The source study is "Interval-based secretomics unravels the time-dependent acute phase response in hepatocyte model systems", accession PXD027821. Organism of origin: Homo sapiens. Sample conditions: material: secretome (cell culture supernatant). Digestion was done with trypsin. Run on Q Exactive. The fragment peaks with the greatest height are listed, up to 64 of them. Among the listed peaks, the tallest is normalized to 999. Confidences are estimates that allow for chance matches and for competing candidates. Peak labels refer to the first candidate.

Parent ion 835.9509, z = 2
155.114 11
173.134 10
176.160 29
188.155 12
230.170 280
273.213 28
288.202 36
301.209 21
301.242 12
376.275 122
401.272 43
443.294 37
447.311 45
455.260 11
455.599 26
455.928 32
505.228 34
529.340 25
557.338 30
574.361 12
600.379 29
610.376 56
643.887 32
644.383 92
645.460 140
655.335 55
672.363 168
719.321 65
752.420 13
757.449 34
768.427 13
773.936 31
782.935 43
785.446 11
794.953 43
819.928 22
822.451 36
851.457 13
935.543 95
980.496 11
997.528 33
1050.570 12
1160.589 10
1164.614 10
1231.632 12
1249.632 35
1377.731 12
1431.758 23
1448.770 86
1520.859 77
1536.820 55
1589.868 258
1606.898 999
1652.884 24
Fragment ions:
  230.170 whole tag
  376.275 y1+
  443.294 b2+
  447.311 y2+
  529.340 a3+
  557.338 b3+
  610.376 y3+
  655.335 b4-NH3+
  672.363 b4+
  757.449 a5+
  768.427 b5-NH3+
  785.446 b5+
  822.451 y5-CH4SO+
  935.543 y6-CH4SO+
  997.528 b7-CH4SO+
  1050.570 y7-CH4SO+
  1160.589 b8-CH4SO+
  1164.614 y8-CH4SO+
  1231.632 b9-CH4SO+
Suggested sequence: [+229.1629]-GRNDLM[+15.9949]EYAK[+229.1629], high
Formula: C66[13C]8H121N17[15N]2O22S
Precursor mass error: +0.5 ppm
Share of listed intensity explained: 31%
Protein: Argininosuccinate synthase (ASS1, P00966)
Precursor neutral mass: 1669.887 Da
Order not shown by the fragments: G1-R2, M6-E7